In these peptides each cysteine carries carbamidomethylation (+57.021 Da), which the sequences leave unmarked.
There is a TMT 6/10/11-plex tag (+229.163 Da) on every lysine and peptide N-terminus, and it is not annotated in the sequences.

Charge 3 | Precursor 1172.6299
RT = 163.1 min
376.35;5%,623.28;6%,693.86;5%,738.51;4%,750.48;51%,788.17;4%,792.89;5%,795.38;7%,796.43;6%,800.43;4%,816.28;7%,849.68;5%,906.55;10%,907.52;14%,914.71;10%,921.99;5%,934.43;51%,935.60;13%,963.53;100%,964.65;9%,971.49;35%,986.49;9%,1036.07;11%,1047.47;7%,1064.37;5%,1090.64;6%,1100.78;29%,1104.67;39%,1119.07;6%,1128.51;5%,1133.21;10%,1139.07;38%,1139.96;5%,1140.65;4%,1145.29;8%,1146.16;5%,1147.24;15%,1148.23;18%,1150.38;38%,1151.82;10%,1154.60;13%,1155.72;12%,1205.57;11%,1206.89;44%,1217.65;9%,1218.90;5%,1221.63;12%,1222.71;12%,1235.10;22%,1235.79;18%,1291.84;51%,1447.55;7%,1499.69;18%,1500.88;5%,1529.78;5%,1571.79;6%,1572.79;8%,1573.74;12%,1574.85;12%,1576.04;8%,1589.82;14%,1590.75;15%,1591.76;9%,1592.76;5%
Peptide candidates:
- DSVLGDRGEIIDPFVEVEVIGLPVDCSK [0.90]
Modifications: only the fixed ones
Monoisotopic mass: 3514.8635 Da
Bond coverage: 13 of 27
From protein: 1-phosphatidylinositol 4,5-bisphosphate phosphodiesterase eta-2 (Plch2, A2AP18)
Residues: 856-883
Protein's organism: Mus musculus
Precursor neutral mass: 3514.868 Da
Stretches of unproven order: D1-D6, R7-D12, P13-V15, P23-V24, C26-S27
Fragment annotation:
y1	376.35
y3	623.28
y4	738.51
b12 2+	750.48
b6	816.28
b15 2+	921.99
y6	934.43
y6 isotope	935.60
b16 2+	986.49
b17 2+	1036.07
y7	1047.47
b18 2+	1100.78
y8	1104.67
b9-H2O	1140.65
b19 2+	1150.38
b20 2+	1206.89
y9	1217.65
b21 2+ or y20-H2O 2+	1235.10
b22 2+	1291.84
b25 2+	1447.55
b12	1499.69
b12 isotope	1500.88

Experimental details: The sample was sourced from Mus musculus. Recorded for this sample: strain: C57BL/6J background; material: hippocampus; time: postnatal day 20; extract: total proteome (phospho-enrichment flow-through), high-pH reversed-phase fraction; tmt mix: 5 control and 5 Ndr1/2 double knockout hippocampi; fraction: high-pH fraction 4. The sample was digested using trypsin. Setup: Orbitrap Eclipse, CID. Fragments were measured at unit resolution, so match them within 0.5 m/z.